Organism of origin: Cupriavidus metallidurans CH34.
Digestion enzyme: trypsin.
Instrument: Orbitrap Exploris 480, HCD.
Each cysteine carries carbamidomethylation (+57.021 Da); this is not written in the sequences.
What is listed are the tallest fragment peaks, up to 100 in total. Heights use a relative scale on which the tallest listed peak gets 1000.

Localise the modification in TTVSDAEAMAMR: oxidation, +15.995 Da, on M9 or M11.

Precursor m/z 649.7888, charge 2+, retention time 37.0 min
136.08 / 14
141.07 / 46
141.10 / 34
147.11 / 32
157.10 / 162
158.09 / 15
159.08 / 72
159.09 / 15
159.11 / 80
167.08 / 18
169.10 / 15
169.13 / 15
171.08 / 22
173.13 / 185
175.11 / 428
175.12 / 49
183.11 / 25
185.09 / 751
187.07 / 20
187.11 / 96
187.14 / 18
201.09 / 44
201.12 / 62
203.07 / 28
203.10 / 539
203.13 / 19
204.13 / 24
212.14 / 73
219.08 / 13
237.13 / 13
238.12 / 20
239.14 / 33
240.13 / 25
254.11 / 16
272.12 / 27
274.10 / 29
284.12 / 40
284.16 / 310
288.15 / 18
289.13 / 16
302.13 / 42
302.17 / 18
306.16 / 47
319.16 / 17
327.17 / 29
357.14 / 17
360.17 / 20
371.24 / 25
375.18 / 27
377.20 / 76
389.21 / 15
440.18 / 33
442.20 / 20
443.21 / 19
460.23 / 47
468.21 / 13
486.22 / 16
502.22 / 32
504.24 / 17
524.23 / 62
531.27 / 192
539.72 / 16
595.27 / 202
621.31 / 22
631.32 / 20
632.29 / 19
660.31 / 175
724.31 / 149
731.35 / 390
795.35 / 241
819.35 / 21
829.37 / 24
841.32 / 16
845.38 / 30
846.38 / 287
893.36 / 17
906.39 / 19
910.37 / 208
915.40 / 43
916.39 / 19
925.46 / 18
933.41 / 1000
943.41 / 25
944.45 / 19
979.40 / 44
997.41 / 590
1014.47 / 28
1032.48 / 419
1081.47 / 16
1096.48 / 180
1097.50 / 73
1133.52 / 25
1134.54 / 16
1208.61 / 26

On the basis of y2 at 306.16 and y3 at 377.20, the site that fits is M9, not M11. M9 carries the modification: TTVSDAEAM[+15.9949]AMR.

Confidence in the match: confident, 99%
Fragment matches:
- y9-CH4SO, 933.41
- b2-H2O, 185.09
- y9, 997.41
- b2, 203.10
- a2, 175.11
- y10-CH4SO, 1032.48
- y7-CH4SO, 731.35
- b3-H2O, 284.16
- y8-CH4SO, 846.38
- y7, 795.35
- y8, 910.37
- y5, 595.27
- y5-CH4SO, 531.27
- internal TV-CO, 173.13
- y10, 1096.48
- y6-CH4SO, 660.31
- y6, 724.31
- internal VS, 187.11
- internal VS-CO, 159.11
- y3, 377.20
- internal DA-CO, 159.08
- y4, 524.23
- internal TV, 201.12
- y1, 175.12
- y4-CH4SO, 460.23
- y2, 306.16
- y9-H2O, 979.40
- internal AE, 201.09
- internal VSD, 302.13
- internal VSD-H2O, 284.12
- internal SDA, 274.10
- internal SD, 203.07
- internal AEA, 272.12
- internal TV-H2O, 183.11
- y11-CH4SO, 1133.52
- internal DA, 187.07
- y3-NH3, 360.17
- b3, 302.17
- internal TVS, 288.15
- b5, 504.24
- y8-NH3, 893.36
- internal AEA-H2O, 254.11
- y2-NH3, 289.13
- b5-H2O, 486.22
- b4, 389.21
- internal VS-H2O, 169.10
- y1-NH3, 158.09
- internal AM[+15.9949], 219.08